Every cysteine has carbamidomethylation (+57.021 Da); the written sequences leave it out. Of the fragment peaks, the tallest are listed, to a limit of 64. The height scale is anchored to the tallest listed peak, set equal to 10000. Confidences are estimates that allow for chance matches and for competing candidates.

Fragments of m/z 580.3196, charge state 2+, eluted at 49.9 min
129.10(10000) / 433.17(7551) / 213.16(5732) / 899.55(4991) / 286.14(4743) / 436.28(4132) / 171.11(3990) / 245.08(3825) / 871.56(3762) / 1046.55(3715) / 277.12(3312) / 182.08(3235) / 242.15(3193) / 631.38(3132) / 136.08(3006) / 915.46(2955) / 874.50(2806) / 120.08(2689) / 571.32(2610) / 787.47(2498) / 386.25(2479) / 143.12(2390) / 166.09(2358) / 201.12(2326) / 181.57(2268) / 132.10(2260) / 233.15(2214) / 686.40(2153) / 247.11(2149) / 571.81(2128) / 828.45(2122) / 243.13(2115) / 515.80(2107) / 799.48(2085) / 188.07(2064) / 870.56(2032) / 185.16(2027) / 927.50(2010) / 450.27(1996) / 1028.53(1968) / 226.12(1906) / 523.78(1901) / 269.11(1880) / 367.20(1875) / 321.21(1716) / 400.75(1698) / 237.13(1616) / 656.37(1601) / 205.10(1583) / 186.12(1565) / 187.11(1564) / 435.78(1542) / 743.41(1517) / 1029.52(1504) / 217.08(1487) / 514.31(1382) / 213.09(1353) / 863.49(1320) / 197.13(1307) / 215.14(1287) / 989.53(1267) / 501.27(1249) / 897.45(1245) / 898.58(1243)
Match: IGDSGVGKSNLL
Reliability: 99%
Mods: none
Molecular formula: C49H86N14O18
Monoisotopic mass: 1158.6245 Da
Explained intensity: 23%
Bond coverage: 7 of 11
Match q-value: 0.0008
Observed mass: 1158.625 Da
Order not shown by the fragments: G5-V6, G7-N10
Labelled peaks: 132.10 [y1] | 631.38 [y6] | 787.47 [y8] | 874.50 [y9] | 989.53 [y10] | 1046.55 [y11] | 523.78 [y11^2] | 171.11 [b2] | 286.14 [b3] | 915.46 [b10] | 1028.53 [b11] | 1029.52 [y11-NH3] | 143.12 [a2] | 571.81 [precursor-NH3^2]

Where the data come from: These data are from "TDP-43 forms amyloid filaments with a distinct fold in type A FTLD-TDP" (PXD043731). The sample was obtained from Homo sapiens. Proteins were digested with chymotrypsin. Fragmentation was carried out by HCD, with Orbitrap Eclipse as the instrument.